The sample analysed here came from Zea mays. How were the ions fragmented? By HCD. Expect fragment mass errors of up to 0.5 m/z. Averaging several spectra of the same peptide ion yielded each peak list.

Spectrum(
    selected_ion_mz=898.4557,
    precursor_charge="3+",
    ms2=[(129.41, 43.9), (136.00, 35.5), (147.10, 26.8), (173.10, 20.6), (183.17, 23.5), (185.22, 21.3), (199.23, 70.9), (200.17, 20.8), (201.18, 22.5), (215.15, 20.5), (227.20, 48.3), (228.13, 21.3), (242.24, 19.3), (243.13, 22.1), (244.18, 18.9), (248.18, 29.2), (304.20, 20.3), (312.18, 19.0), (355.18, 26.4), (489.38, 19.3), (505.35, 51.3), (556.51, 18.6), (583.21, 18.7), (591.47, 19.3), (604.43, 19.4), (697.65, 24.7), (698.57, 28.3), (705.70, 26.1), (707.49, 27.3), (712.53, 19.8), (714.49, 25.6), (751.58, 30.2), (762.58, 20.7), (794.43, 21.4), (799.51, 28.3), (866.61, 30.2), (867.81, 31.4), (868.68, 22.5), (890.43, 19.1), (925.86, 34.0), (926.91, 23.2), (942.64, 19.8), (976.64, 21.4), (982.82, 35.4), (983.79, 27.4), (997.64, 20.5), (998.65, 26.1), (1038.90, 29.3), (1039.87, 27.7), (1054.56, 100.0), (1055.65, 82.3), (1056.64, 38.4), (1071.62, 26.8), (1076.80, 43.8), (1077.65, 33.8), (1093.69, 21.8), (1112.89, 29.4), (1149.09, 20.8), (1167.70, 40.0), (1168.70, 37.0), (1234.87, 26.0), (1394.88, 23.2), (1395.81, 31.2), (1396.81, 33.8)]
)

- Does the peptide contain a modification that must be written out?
  Yes, it carries carbamidomethylation on C12.

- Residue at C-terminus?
  K, lysine.

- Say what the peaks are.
  147.10: y1; 248.18: y2; 505.35: y5; 604.43: y6; 751.58: y7; 866.61: y8; 997.64: y9; 1054.56: y10; 1167.70: y11; 1076.80: y20++; 227.20: b2; 714.49: b13++; 199.23: a2; 1055.65: y10 isotope; 1168.70: y11 isotope

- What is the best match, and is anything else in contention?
  ILESVSSVHDLC[Carbamidomethyl]SVLGMDFVGTVTK (firm)

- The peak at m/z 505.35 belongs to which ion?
  The peak at m/z 505.35 is y5: the last 5 residues (GTVTK), charge 1+.

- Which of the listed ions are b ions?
  b2 and b13.

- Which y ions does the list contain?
  y1, y2, y5, y6, y7, y8, y9, y10, y11 and y20.